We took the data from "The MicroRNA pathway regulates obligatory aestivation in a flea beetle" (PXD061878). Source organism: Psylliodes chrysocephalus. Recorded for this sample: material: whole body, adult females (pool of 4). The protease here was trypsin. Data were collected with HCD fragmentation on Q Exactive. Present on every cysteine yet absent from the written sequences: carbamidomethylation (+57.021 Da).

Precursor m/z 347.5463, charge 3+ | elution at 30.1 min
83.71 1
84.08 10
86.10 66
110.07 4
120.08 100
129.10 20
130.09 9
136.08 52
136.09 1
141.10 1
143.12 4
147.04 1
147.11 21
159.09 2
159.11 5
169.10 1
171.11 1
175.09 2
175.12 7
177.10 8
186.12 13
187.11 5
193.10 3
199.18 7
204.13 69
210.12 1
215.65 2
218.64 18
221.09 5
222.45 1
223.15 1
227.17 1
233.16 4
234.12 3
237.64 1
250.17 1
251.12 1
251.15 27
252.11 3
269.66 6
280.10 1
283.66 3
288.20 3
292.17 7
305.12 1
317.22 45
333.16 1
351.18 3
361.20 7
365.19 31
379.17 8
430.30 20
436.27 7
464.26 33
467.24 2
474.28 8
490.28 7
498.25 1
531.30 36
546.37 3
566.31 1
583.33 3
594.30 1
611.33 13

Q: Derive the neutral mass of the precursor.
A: 1039.617 Da, i.e. (m/z − 1.00728) × 3.

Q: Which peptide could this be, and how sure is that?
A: LHNVFIIGK (confidence 0.99)

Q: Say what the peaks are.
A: Imm-F 120.08; y2 204.13; Imm-L/I 86.10; y3 317.22; b4 464.26; b3 365.19; b2 251.15; y1 147.11; y4 430.30; y1-H2O 129.10; b5 611.33; y2-H2O 186.12; Imm-K-NH3 84.08; y1-NH3 130.09; int. II-CO 199.18; a4 436.27; y2-NH3 187.11; y3++ 159.11; int. IG-CO 143.12; Imm-H 110.07; a5 583.33; int. HN 252.11; int. HNV 351.18; y4++ 215.65; int. IG 171.11; int. II 227.17; a2 223.15; int. HNVF 498.25; b5-NH3 594.30

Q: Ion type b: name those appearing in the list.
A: b2, b3, b4 and b5.